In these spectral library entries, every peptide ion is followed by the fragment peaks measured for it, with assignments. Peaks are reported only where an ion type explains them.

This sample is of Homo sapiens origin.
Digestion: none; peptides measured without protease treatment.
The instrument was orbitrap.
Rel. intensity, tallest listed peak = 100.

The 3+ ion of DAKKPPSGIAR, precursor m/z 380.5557
BEGIN PEAKS
ion at 697.399, 100.00 = y7
ion at 600.346, 58.74 = y6
ion at 503.294, 36.82 = y5
ion at 159.076, 30.54 = a2
ion at 416.262, 25.95 = y4
ion at 175.119, 23.68 = y1
ion at 246.157, 9.08 = y2
ion at 229.130, 7.35 = y2-NH3
ion at 342.214, 6.42 = y3-NH3
ion at 340.198, 6.15 = y7-H2O^2
ion at 112.087, 5.94 = imm. R-NH3
ion at 679.389, 5.62 = y7-H2O
ion at 200.140, 4.66 = internal AK
ion at 582.335, 4.53 = y6-H2O
ion at 187.071, 4.43 = b2
ion at 167.082, 4.10 = internal PS-H2O
ion at 257.198, 4.07 = internal KK
ion at 413.250, 3.86 = y8^2
ion at 185.092, 3.43 = internal PS
ion at 477.297, 3.37 = y9^2
ion at 540.317, 3.20 = b5
END PEAKS
Confidence in the match: 99%

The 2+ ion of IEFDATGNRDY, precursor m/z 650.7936
BEGIN PEAKS
ion at 120.081, 100.00 = imm. F
ion at 796.359, 44.49 = y7
ion at 1058.453, 43.77 = y9
ion at 215.139, 40.42 = a2
ion at 136.076, 40.03 = imm. Y
ion at 243.134, 29.38 = b2
ion at 911.384, 23.79 = y8
ion at 725.322, 21.72 = y6
ion at 1187.498, 13.66 = y10
ion at 624.271, 11.59 = y5
END PEAKS
Confidence in the match: 99%

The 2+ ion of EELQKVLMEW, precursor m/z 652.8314
BEGIN PEAKS
ion at 316.129, 100.00 = y2-H2O
ion at 205.097, 99.21 = y1
ion at 159.092, 82.16 = imm. W
ion at 709.389, 67.58 = b6-H2O
ion at 231.098, 62.79 = a2
ion at 259.093, 51.63 = b2
ion at 727.397, 36.24 = b6
ion at 241.082, 27.84 = b2-H2O
ion at 354.167, 26.20 = b3-H2O
ion at 482.224, 22.46 = b4-H2O
ion at 822.474, 19.36 = b7-H2O
ion at 469.313, 18.14 = internal LQKV
ion at 840.487, 16.55 = b7
ion at 356.229, 13.16 = internal QKV
ion at 334.140, 12.81 = y2
ion at 500.236, 12.16 = b4
ion at 472.295, 11.95 = internal KVLM
ion at 371.193, 11.26 = internal ELQ
END PEAKS
Confidence in the match: 99%

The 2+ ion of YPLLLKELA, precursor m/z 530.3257
BEGIN PEAKS
ion at 136.076, 100.00 = imm. Y
ion at 484.313, 31.20 = internal LLKE
ion at 324.228, 30.81 = internal PLL
ion at 460.276, 26.86 = y4
ion at 233.129, 24.34 = a2
ion at 686.445, 20.59 = y6
ion at 261.124, 20.26 = b2
ion at 371.229, 17.81 = internal LKE
ion at 694.451, 12.07 = internal PLLLKE
ion at 573.360, 10.83 = y5
ion at 203.139, 10.25 = y2
ion at 799.530, 10.08 = y7
ion at 374.207, 9.44 = b3
ion at 448.794, 8.35 = y8^2
ion at 353.219, 8.21 = internal LKE-H2O
ion at 437.312, 7.94 = internal PLLL
ion at 487.291, 6.16 = b4
ion at 340.260, 4.76 = internal LLL
ion at 459.297, 4.50 = a4
ion at 468.355, 4.46 = internal LLLK
END PEAKS
Confidence in the match: 99%

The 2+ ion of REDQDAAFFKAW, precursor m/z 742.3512
BEGIN PEAKS
ion at 120.081, 100.00 = imm. F
ion at 1052.479, 58.93 = a9
ion at 933.406, 55.17 = b8
ion at 786.337, 42.95 = b7
ion at 905.411, 42.61 = a8
ion at 1080.474, 31.34 = b9
ion at 644.263, 29.54 = b5
ion at 1279.605, 15.70 = b11
ion at 758.342, 13.72 = a7
ion at 401.178, 13.47 = b3
ion at 715.300, 13.08 = b6
ion at 276.171, 10.04 = internal FK
ion at 205.097, 9.48 = y1
ion at 1261.590, 9.28 = b11-H2O
ion at 1208.571, 8.53 = b10
ion at 159.092, 7.31 = imm. W
ion at 404.229, 5.17 = y3
ion at 276.135, 5.07 = y2
ion at 627.236, 4.51 = b5-NH3
ion at 769.312, 3.50 = b7-NH3
ion at 200.139, 3.15 = internal KA
END PEAKS
Confidence in the match: 99%